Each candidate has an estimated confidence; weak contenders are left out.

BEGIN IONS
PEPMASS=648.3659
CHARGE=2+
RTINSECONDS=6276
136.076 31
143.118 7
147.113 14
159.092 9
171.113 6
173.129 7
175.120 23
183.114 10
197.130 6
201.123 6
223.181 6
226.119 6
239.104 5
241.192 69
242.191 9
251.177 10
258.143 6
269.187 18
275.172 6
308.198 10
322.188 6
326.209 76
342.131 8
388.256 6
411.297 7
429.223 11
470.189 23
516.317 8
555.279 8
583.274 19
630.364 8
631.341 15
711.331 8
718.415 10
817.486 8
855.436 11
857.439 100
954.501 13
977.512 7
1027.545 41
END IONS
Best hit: (ac)-LIGLPEDQIQK [moderate]
Labelled peaks:
* 147.113 = y1
* 275.172 = y2
* 388.256 = y3
* 516.317 = y4
* 631.341 = y5
* 857.439 = y7
* 429.223 = y7++
* 1027.545 = y9
* 269.187 = b2
* 326.209 = b3
* 258.143 = y2-NH3
* 251.177 = b2-H2O
* 308.198 = b3-H2O
* 241.192 = a2
* 143.118 = internal IG-CO
* 171.113 = internal IG
* 342.131 = internal PED
* 470.189 = internal PEDQ
* 583.274 = internal PEDQI
* 711.331 = internal PEDQIQ

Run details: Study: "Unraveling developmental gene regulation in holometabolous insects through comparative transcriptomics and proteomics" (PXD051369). Sample origin: Bombyx mori. Recorded for this sample: material: whole animal; time: pupa, day 3 post-pupation; stage: pupa. Cleavage enzyme: trypsin. Fragmentation by HCD; spectra measured on Orbitrap Exploris 480.